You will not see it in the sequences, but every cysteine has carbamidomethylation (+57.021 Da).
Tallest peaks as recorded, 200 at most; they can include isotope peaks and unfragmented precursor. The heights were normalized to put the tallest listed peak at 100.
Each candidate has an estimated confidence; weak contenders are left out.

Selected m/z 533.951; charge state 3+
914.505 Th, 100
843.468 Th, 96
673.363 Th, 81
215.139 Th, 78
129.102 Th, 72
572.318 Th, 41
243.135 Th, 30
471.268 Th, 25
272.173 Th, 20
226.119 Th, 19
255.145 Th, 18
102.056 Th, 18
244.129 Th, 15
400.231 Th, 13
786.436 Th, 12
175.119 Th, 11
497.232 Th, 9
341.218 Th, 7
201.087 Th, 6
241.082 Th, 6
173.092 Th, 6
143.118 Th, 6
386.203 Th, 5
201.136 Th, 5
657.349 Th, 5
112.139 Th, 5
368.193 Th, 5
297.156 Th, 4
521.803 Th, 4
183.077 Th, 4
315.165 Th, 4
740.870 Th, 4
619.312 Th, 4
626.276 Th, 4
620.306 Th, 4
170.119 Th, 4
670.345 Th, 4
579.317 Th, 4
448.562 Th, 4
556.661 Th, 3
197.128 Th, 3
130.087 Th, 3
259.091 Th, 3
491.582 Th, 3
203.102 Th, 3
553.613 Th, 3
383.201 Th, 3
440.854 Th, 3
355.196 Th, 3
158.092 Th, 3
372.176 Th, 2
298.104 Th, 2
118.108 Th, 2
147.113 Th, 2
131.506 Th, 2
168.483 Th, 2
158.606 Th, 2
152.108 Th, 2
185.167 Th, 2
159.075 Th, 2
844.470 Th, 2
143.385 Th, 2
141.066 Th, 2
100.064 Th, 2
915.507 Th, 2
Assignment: LEEADKAGITTAQPR
Match confidence: 0.99
Runners-up: nothing close
Theoretical neutral mass: 1598.8264 Da
Bond coverage: 12 of 14
Source protein: Glutamate mutase epsilon subunit (glmE, S6A3L8)
Residues: 52-66
Observed mass: 1598.831 Da
Order not fixed by the main ion series: L1-E2, G8-I9
Fragment assignments: E immonium 102.056, y1-NH3 158.092, int(TA) 173.092, y1 175.119, int(EA-H2O) 183.077, int(EA) 201.087, int(TT) 203.102, a2 215.139, int(QP) 226.119, int(EE-H2O) 241.082, b2 243.135, int(DK) 244.129, y2-NH3 255.145, int(EE) 259.091, y2 272.173, int(AQP) 297.156, int(ADK) 315.165, b3 372.176, y3-NH3 383.201, int(ADKA) 386.203, y3 400.231, y4 471.268, y10++ 521.803, y5 572.318, y11++ 579.317, y13-H2O++ 670.345, y6 673.363, y8 843.468, y8 isotope 844.470, y9 914.505, y9 isotope 915.507

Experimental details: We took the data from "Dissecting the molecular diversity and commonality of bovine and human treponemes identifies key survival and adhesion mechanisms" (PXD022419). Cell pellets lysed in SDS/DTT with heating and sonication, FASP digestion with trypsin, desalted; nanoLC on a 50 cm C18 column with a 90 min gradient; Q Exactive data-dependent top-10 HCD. Recorded for this sample: organism: Treponema pedis; material: cell pellet. Peptides were generated by digestion with trypsin. MS/MS acquired on Q Exactive.